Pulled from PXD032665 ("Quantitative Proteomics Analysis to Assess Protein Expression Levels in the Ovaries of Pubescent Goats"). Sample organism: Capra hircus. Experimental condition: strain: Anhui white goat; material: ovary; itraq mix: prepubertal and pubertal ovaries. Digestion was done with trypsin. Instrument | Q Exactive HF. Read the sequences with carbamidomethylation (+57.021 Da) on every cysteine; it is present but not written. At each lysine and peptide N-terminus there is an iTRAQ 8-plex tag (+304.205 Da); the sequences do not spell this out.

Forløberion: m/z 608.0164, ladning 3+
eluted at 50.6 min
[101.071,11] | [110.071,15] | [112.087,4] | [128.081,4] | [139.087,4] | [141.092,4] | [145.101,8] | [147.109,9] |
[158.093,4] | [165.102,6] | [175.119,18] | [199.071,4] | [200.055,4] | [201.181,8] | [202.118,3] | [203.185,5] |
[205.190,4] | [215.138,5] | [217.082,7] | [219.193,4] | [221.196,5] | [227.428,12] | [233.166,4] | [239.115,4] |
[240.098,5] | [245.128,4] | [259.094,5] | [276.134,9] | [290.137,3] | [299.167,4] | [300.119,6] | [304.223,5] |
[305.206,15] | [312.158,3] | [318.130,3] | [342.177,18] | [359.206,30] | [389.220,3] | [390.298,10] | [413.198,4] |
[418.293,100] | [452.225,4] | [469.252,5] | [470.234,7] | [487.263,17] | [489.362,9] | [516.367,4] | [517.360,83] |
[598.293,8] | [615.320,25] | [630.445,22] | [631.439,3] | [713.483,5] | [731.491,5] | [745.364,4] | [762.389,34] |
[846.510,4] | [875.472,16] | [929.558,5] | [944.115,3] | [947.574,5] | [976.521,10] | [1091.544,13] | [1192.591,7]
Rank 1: LVITN[Deamidated]TLFQQPSR
Match confidence: near certain
Other possibilities: nothing close
PTMs: deamidation on N5
Explained intensity: 76%
Backbone bonds with an ion: 11 of 12
Measured neutral mass: 1821.027 Da
Order taken from the database: P11-S12
What each peak is:
175.119	y1
359.206	y3
487.263	y4
615.320	y5
762.389	y6
875.472	y7
976.521	y8
1091.544	y9
1192.591	y10
418.293	b1
517.360	b2
630.445	b3
731.491	b4
846.510	b5
947.574	b6
158.093	y1-NH3
245.128	y2-NH3
342.177	y3-NH3
469.252	y4-H2O
470.234	y4-NH3
598.293	y5-NH3
745.364	y6-NH3
713.483	b4-H2O
929.558	b6-H2O
390.298	a1
489.362	a2
199.071	internal TN[Deamidated]-H2O
215.138	internal IT
217.082	internal TN[Deamidated]
276.134	internal FQ
300.119	internal TN[Deamidated]T-H2O
318.130	internal TN[Deamidated]T
389.220	internal LFQ
101.071	immonium Q
112.087	immonium R-NH3